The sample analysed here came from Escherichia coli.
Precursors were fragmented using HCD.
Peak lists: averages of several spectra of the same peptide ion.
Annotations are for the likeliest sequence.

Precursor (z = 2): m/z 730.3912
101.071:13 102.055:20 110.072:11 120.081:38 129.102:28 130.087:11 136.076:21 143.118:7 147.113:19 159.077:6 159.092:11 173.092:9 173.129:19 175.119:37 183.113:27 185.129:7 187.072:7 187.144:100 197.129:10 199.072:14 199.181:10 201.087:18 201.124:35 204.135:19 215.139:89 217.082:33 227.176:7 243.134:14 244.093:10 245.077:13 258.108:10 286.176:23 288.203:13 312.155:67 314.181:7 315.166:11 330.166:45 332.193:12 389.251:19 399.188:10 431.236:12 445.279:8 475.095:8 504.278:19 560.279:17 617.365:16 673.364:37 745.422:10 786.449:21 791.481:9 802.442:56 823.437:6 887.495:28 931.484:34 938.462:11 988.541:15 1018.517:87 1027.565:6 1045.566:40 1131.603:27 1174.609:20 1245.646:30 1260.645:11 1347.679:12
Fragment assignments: 102.055 immonium E; 175.119 y1; 187.144 a2; 197.129 b2-18; 215.139 b2; 258.108 int AEG; 286.176 b3; 431.236 y4; 560.279 y5; 673.364 y6; 786.449 y7; 887.495 y8; 988.541 y9; 1045.566 y10; 1174.609 y11; 1245.646 y12
Peptide candidates:
  TLAEGTTIIENAAR	very strong
Chemical formula: C61H106N18O23
Monoisotopic mass: 1458.7678 Da
Intensity explained: 36%
Bond coverage: 10 of 13
Taxon: Escherichia coli